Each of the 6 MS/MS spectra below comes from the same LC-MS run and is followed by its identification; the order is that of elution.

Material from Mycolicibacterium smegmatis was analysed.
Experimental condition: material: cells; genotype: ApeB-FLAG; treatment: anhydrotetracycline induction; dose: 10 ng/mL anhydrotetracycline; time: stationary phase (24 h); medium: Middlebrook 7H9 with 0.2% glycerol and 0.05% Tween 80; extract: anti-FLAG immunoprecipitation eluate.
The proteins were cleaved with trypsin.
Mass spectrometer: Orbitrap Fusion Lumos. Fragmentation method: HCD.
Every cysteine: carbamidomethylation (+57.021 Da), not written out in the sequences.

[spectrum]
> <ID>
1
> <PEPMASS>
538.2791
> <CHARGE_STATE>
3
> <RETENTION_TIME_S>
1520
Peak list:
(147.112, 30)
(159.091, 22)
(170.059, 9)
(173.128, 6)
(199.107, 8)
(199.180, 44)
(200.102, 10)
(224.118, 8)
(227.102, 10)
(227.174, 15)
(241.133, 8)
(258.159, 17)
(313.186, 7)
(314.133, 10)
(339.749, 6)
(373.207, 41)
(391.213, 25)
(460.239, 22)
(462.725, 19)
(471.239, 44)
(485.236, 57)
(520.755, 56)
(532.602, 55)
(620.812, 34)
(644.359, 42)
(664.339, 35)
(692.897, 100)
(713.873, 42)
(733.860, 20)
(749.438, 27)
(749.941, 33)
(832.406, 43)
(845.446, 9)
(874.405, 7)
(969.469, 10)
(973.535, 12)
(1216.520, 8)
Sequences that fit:
1. WVDRFAGHAISPEK, probability 0.99
Mods: none | Elemental formula: C74H109N21O20 | Calculated mass: 1611.8158 Da | Precursor mass error: -0.2 ppm | Cleavages seen: 8 of 13 | Order taken from the database: D3-G7, P12-E13
Labelled peaks: 485.236: b8²⁺, 520.755: b9²⁺, 532.602: parent-NH3³⁺, 832.406: b7, 713.873: y13²⁺, 644.359: y6, 373.207: y3, 664.339: y12²⁺, 620.812: b11²⁺, 147.112: y1, 391.213: y7²⁺, 460.239: y4, 159.091: imm(W), 733.860: b13²⁺, 258.159: a2, 969.469: b8, 227.102: internal PE, 314.133: internal SPE, 199.107: internal PE-CO

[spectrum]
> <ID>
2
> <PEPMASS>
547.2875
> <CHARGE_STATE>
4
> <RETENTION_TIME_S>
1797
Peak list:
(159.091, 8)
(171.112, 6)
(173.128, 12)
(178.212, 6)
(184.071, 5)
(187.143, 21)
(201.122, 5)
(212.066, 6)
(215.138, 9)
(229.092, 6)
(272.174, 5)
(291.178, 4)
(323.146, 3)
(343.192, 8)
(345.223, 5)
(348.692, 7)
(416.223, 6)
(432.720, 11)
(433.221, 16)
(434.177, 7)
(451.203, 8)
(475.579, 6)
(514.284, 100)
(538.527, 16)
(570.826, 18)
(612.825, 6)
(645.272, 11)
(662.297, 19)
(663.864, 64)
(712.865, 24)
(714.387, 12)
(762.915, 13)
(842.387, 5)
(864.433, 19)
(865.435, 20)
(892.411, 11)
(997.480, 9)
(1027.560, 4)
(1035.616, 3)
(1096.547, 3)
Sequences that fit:
1. QGHGAPNPTWIPVGNEVTRR, probability 0.90
Mods: none | Elemental formula: C95H148N32O28 | Calculated mass: 2185.1141 Da | Precursor mass error: +3.1 ppm | Cleavages seen: 8 of 19 | Order taken from the database: Q1-H3, G4-A5, P6-N7, P12-V13, G14-R20
Labelled peaks: 514.284: y9²⁺, 663.864: y11²⁺, 662.297: b7, 570.826: y10²⁺, 762.915: y13²⁺, 714.387: y12²⁺, 173.128: internal VT-CO, 645.272: b7-NH3, 343.192: y9³⁺, 159.091: imm(W), 451.203: b5, 434.177: b5-NH3, 416.223: y7²⁺, 201.122: internal VT, 842.387: b9-H2O, 1027.560: y9, 323.146: b3

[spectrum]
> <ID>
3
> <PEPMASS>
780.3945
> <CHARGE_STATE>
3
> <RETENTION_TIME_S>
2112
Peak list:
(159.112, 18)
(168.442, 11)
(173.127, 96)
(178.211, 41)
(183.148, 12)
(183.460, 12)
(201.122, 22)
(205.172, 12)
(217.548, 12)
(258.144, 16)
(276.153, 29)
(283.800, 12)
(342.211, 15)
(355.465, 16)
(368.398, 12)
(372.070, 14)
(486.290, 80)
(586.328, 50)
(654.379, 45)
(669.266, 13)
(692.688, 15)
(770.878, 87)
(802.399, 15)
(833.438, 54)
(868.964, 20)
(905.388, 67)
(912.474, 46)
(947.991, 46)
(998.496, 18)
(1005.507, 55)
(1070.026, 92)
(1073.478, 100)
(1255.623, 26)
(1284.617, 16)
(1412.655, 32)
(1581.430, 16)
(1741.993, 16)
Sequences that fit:
1. TVEDASAPFRIVGGHTDSPNLR, probability 0.90
Mods: none | Elemental formula: C100H159N31O34 | Calculated mass: 2338.1666 Da | Precursor mass error: -2.1 ppm | Cleavages seen: 8 of 21 | Order taken from the database: T1-V2, P8-H15, T16-D17, S18-R22
Labelled peaks: 173.127: a2, 1070.026: y20²⁺, 1005.507: y19²⁺, 833.438: y15²⁺, 586.328: y5, 912.474: y17²⁺, 947.991: y18²⁺, 201.122: b2, 868.964: y16²⁺, 802.399: y7

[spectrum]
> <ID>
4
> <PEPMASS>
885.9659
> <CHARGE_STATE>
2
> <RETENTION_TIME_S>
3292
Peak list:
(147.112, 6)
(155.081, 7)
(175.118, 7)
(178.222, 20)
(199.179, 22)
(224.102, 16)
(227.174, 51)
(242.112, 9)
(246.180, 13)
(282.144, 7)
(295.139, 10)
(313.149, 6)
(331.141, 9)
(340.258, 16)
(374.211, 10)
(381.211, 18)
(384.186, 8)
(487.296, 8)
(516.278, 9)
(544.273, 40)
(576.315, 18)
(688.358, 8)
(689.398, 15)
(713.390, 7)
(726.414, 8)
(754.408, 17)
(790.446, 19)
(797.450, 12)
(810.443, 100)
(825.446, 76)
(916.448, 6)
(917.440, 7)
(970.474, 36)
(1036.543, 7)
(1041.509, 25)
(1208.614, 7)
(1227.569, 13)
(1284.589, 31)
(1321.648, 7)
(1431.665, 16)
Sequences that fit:
1. LLIFGGEACPPELAQR, probability 0.99
Mods: only the fixed ones | Elemental formula: C79H127N21O23S | Calculated mass: 1769.9134 Da | Precursor mass error: +2.1 ppm | Cleavages seen: 11 of 15 | Order taken from the database: G6-E7, P11-E12, A14-Q15
Labelled peaks: 810.443: y7, 227.174: b2, 970.474: y8, 1284.589: y12, 1041.509: y9, 199.179: a2, 1431.665: y13, 340.258: b3, 1227.569: y11, 374.211: y3, 487.296: y4, 175.118: y1, 713.390: y6

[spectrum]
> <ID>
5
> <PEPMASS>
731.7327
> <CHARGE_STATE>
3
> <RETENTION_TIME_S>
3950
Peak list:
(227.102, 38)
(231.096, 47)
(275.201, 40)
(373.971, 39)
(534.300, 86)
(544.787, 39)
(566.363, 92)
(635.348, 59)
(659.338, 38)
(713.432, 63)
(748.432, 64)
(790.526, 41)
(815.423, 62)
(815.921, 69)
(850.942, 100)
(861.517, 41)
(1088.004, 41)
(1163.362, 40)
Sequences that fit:
1. TEM(+15.99)LETGLKVVDLLTPYVR, probability 0.90
Mods: oxidation on M3 | Elemental formula: C98H165N23O31S | Calculated mass: 2192.1763 Da | Precursor mass error: +0.0 ppm | Cleavages seen: 5 of 18 | Order taken from the database: T1-E2, M3-D12, P16-R19
Labelled peaks: 534.300: y4, 748.432: y6, 635.348: y5, 231.096: b2, 861.517: y7

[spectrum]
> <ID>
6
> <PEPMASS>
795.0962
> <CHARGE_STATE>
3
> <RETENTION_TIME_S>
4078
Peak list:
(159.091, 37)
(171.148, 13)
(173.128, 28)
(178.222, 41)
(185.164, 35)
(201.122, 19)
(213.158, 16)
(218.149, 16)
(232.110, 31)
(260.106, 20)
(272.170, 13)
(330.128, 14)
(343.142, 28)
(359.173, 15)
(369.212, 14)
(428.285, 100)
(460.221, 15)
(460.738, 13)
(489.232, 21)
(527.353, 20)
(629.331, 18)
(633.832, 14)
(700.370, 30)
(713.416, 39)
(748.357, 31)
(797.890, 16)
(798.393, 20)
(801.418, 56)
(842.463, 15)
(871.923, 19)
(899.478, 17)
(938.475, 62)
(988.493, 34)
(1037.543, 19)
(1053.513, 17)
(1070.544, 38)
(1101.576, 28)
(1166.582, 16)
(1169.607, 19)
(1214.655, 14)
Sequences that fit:
1. LVGETPIYDIIVGNGEGEVPLAK, probability 0.99
Mods: none | Elemental formula: C108H175N25O35 | Calculated mass: 2382.2682 Da | Precursor mass error: -0.6 ppm | Cleavages seen: 11 of 22 | Order taken from the database: L1-V2, G3-D9, G13-N14, G17-E18, P20-L21, A22-K23
Labelled peaks: 428.285: y4, 713.416: y7, 1070.544: y11, 185.164: a2, 988.493: b9, 1101.576: b10, 489.232: internal PIYD, 527.353: y5, 1169.607: y12, 201.122: y2-NH3, 1053.513: y11-NH3, 899.478: y9, 213.158: b2, 218.149: y2, 842.463: y8, 1214.655: b11